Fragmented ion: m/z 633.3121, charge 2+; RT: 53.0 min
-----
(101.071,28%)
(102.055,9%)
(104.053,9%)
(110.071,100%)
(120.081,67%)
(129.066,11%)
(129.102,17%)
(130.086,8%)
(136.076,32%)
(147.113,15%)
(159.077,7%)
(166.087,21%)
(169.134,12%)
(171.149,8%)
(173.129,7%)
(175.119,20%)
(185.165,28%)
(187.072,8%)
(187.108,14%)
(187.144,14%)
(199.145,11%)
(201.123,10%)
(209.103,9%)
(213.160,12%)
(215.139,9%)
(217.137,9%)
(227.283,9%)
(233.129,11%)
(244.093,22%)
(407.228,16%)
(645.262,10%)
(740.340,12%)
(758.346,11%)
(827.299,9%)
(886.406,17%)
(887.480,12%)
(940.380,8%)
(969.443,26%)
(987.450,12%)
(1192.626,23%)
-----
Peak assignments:
mz,ion
110.071,imm. H
120.081,imm. F
136.076,imm. Y
101.071,imm. Q
969.443,b9-H2O
244.093,b3
166.087,y1
886.406,b8
187.144,internal-TL-CO
987.450,b9
740.340,b7-H2O
758.346,b7
645.262,b6
215.139,internal-TL
187.072,b2
159.077,a2
Candidate sequences:
* ADGYHTLQTLF [99%]
Mods: none
Calculated mass: 1264.6088 Da
Error: +0.7 ppm
Backbone bonds with an ion: 7 of 10
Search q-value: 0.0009
Neutral mass: 1264.610 Da
Residues whose order the peaks leave open: A1-D2, Y4-T6

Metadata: Digestion of the proteins employed trypsin. Which fragmentation method? HCD.